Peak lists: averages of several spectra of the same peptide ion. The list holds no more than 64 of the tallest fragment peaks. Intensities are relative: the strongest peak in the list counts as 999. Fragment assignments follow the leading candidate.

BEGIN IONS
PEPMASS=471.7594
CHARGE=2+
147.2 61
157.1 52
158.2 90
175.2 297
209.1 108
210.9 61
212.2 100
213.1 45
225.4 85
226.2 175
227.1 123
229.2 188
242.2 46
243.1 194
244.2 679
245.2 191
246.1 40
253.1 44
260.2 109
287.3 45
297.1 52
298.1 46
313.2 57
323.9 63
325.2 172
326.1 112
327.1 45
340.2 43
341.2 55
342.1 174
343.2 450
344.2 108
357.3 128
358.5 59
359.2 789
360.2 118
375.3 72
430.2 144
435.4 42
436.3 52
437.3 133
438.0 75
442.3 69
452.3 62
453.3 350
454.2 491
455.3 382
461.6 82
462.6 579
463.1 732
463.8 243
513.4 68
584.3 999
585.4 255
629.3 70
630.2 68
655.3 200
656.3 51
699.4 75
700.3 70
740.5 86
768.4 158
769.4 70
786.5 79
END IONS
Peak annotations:
- y1-H2O+, 157.1
- y1+, 175.2
- b2-H2O+, 226.2
- b2+, 244.2
- b3-H2O+, 341.2
- b3-NH3+, 342.1
- b3+, 359.2
- b3+ iso1, 360.2
- b4+, 430.2
- prec-H2O++, 463.1
- y4+, 513.4
- y5+, 584.3
- y5+ iso1, 585.4
- b6+, 655.3
- b6+ iso1, 656.3
- y6+, 699.4
- b7+, 768.4
- y7+, 786.5
Rank 1: RSDAPQLR [very high, 99%]
Molecular formula: C38H67N15O13; Monoisotopic mass: 941.5043 Da

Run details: Sample source (organism): Schizosaccharomyces pombe. Frag. method: CID. Low-resolution MS/MS; allow 0.5 m/z on fragment masses.